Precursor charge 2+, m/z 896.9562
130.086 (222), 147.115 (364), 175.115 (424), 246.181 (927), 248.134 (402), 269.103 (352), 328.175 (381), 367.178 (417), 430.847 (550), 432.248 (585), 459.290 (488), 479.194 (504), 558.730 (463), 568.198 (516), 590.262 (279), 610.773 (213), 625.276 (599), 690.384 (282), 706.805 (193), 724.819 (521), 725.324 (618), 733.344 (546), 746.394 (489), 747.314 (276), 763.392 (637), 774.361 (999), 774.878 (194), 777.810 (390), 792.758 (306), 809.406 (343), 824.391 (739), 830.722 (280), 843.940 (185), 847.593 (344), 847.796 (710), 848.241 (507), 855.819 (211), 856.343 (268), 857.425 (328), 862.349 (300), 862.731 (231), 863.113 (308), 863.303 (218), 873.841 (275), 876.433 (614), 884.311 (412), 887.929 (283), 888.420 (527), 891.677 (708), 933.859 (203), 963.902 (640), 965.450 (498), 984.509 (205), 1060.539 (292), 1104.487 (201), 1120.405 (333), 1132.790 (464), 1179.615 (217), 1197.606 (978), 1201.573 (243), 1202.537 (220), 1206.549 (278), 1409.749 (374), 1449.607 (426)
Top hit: MHDIVHWQGTENVVK
Estimated confidence: 90%
Theoretical neutral mass: 1791.8726 Da
Precursor error: +14.1 ppm
Bond coverage: 10 of 14
Taxon: Haloferax mediterranei
Precursor neutral mass: 1791.898 Da
Residues whose order the peaks leave open: M1-H2, I4-V5, W7-Q8, T10-E11
Ions assigned:
  130.086 y1-NH3
  147.115 y1
  246.181 y2
  269.103 b2
  459.290 y4
  724.819 b12++
  725.324 b12++ isotope
  733.344 b6
  746.394 y7
  774.361 b13++
  857.425 y8-NH3
  887.929 precursor-H2O++
  888.420 precursor-NH3++
  1060.539 y9
  1104.487 b9
  1197.606 y10
  1409.749 y12

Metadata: Organism(s): Haloferax mediterranei ATCC 33500. Conditions of this sample: strain: R-4 (ATCC 33500); material: membrane fraction (detergent micelles); genotype: wild type; treatment: anaerobic with 50 mM nitrate (denitrifying); time: 6 days anaerobic incubation; medium: 20% salt water with 0.5% yeast extract; extract: Triton X-100 solubilised membrane proteins; method: reversed-phase peptide LC, positive ESI QTOF, Auto MS/MS. Protease: trypsin. The fragments were produced by CID.